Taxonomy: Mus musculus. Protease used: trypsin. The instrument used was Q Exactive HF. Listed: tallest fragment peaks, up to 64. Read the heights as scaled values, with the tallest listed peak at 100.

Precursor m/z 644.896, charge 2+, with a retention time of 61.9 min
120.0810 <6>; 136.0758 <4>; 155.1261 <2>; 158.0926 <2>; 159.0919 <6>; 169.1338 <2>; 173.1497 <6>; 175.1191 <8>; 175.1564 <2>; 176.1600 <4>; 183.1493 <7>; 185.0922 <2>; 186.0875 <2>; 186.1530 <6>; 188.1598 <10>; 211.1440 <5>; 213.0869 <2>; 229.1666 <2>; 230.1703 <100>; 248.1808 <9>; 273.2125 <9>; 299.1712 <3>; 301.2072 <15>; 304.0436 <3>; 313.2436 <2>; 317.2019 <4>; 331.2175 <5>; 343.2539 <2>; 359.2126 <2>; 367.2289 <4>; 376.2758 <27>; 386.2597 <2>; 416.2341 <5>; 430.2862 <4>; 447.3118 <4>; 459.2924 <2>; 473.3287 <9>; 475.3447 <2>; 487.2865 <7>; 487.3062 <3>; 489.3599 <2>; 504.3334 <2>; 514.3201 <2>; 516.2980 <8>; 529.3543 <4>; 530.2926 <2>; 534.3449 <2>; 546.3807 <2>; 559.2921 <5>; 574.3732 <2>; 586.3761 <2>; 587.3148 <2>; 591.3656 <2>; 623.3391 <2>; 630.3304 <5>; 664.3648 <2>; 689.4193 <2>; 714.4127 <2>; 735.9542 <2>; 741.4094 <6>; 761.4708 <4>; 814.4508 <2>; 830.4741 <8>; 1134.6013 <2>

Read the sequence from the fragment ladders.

Precursor (2+) at m/z 644.896: neutral mass 1287.777 Da.

y ions in order from the C-terminus, measured from water plus a proton (19.018):
y1 376.2758: +357.2580 = K(+229.16)
y2 475.3447: +99.0689 = V
y3 546.3807: +71.0360 = A
What remains between the final y ion and the whole peptide (MH+)? 742.40 = an unread stretch

Beginning at a proton (1.007), read the b ions from the N-terminus:
b1 301.2072: +300.1999 = A with the terminal +229.16
b2 416.2341: +115.0269 = D
b4 630.3304: +214.0963 = a gap that fits D + V (order open)
b6 814.4508: +184.1204 = a gap that fits A + L/I (order open)
From the final b ion to the whole peptide (MH+ minus water): 456.32 = a gap that fits K(+229.16) + V (order open)

From b 630.3304, y 546.3807 and the neutral mass: 113.08 = L/I

Putting the steps together: [TMT6plex]-AD[214.0963 Da]LAVK[TMT6plex]. This is not a full sequence. Any L could be I.

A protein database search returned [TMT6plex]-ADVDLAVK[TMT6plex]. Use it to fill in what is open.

VD accounts for the 214.0963 gap (calc. 214.095).
Total: 1287.780 Da calculated, 1287.777 Da from the precursor.

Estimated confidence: high, 99%
Peaks accounted for: 230.17 -> whole tag, 273.21 -> a1, 301.21 -> b1, 376.28 -> y1, 416.23 -> b2, 475.34 -> y2, 487.31 -> a3, 529.35 -> y3-NH3, 546.38 -> y3, 630.33 -> b4, 814.45 -> b6